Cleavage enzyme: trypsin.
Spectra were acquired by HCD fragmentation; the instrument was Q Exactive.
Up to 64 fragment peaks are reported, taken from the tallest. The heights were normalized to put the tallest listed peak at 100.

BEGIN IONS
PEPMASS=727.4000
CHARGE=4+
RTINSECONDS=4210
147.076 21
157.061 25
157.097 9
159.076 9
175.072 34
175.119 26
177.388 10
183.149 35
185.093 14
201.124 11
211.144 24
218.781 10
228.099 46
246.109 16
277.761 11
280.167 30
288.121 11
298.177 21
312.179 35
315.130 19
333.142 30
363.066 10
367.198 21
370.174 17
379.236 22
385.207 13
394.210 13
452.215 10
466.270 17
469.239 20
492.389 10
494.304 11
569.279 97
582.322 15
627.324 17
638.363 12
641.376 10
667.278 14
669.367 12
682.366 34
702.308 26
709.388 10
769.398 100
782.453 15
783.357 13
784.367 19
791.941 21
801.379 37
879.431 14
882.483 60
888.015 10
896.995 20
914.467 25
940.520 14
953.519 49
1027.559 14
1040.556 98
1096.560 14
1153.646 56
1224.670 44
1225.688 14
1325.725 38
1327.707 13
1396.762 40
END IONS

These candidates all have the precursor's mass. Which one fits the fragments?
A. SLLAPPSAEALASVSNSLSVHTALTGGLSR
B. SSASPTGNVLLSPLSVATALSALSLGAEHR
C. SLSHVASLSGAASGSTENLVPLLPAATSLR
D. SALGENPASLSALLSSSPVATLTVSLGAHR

Option B, SSASPTGNVLLSPLSVATALSALSLGAEHR. How many b and y ions match? 3 for A, 23 for B, 5 for C and 5 for D.

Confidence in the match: 0.99
Identified fragments: a2+ at 147.076, b2-H2O+ at 157.061, int. SP-CO at 157.097, int. SA at 159.076, b2+ at 175.072, y1+ at 175.119, int. PL-CO at 183.149, int. SP at 185.093, int. LS at 201.124, int. PL at 211.144, b3-H2O+ at 228.099, b3+ at 246.109, int. LSP-H2O at 280.167, int. LSP at 298.177, y2+ at 312.179, b4-H2O+ at 315.130, b4+ at 333.142, int. PTGN at 370.174, y7++ at 385.207, int. PTGNV at 469.239, y5+ at 569.279, y6+ at 682.366, b8+ at 702.308, y7+ at 769.398, b9-H2O+ at 783.357, y16++ at 791.941, b9+ at 801.379, y8+ at 882.483, y18++ at 896.995, b10+ at 914.467, y19++ at 940.520, y9+ at 953.519, b11+ at 1027.559, y10+ at 1040.556, b12-H2O+ at 1096.560, y11+ at 1153.646, y12+ at 1224.670, y13+ at 1325.725, y14+ at 1396.762